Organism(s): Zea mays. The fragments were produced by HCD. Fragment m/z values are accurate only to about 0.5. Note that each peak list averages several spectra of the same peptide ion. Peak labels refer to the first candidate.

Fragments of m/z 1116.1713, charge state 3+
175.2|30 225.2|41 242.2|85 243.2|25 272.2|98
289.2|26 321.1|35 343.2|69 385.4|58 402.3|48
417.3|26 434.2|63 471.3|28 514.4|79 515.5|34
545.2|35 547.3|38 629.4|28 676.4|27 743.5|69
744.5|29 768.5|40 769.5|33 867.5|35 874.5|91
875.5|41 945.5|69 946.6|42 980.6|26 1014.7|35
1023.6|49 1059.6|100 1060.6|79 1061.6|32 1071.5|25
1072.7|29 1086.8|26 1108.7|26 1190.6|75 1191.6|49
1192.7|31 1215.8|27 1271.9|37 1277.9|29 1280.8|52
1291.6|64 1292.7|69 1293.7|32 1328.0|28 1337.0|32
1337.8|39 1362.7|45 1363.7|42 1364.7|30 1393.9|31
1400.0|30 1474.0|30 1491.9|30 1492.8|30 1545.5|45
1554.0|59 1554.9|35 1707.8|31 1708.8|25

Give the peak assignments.
y_1 +R (175.2), y_2 +P (272.2), y_3 +L (385.4), y_4 +E (514.4), y_5 +D (629.4), y_6 +N (743.5), y_7 +M (874.5), y_8 +A (945.5), y_9 +N (1059.6), y_10 +M (1190.6), y_11 +T (1291.6), y_12 +A (1362.7), y_13 +E (1491.9), y_15 +SE (1707.8), y_19++ (1072.7), y_24++ (1337.0), b_2 +LQ (242.2), b_3 +C(cam) (402.3), y_18-H2O+++ (676.4), y_24-H2O++ (1328.0), b_4-NH3 (545.2), y_4 13C (515.5), y_6 13C (744.5), y_7 13C (875.5), y_8 13C (946.6), y_9 13C (1060.6), y_10 13C (1191.6), y_12 13C (1363.7), y_13 13C (1492.8), y_15 13C (1708.8)

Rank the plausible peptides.
LQC(cam)C(cam)LLMNGLVHEASEEATMNAMNDELPR - very high, 99%

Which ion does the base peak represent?
The peak at m/z 1059.6 is y_9: the last 9 residues (NAMNDELPR), charge 1+.

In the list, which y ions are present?
y1, y2, y3, y4, y5, y6, y7, y8, y9, y10, y11, y12, y13, y15, y19 and y24.